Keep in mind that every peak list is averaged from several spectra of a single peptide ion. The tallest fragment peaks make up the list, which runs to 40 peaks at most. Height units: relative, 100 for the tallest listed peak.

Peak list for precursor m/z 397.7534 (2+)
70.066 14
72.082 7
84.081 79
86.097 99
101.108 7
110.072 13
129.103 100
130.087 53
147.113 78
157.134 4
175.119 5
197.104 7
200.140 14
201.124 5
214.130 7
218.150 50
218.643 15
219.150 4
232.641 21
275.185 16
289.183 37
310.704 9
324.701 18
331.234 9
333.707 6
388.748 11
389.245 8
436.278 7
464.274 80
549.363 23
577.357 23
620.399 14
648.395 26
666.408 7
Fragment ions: 147.113 -> y1; 218.150 -> y2; 331.234 -> y3; 214.130 -> b2; 464.274 -> b4; 232.641 -> b4^2; 577.357 -> b5; 289.183 -> b5^2; 648.395 -> b6; 324.701 -> b6^2; 129.103 -> y1-H2O; 130.087 -> y1-NH3; 200.140 -> y2-H2O; 201.124 -> y2-NH3; 197.104 -> b2-NH3; 436.278 -> a4; 549.363 -> a5; 620.399 -> a6; 388.748 -> precursor-H2O^2; 389.245 -> precursor-NH3^2; 84.081 -> Imm-K-NH3; 86.097 -> Imm-L/I; 101.108 -> Imm-K; 110.072 -> Imm-H; 219.150 -> y2 13C
Call: GRLHLAK (confidence 98%)
PTMs: none; Intensity explained: 90%; Bond coverage: 4 of 6; Protein's organism: Escherichia coli; Residues whose order the peaks leave open: G1-R2, L3-H4

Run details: The sample was obtained from Escherichia coli. Precursor fragmentation: HCD.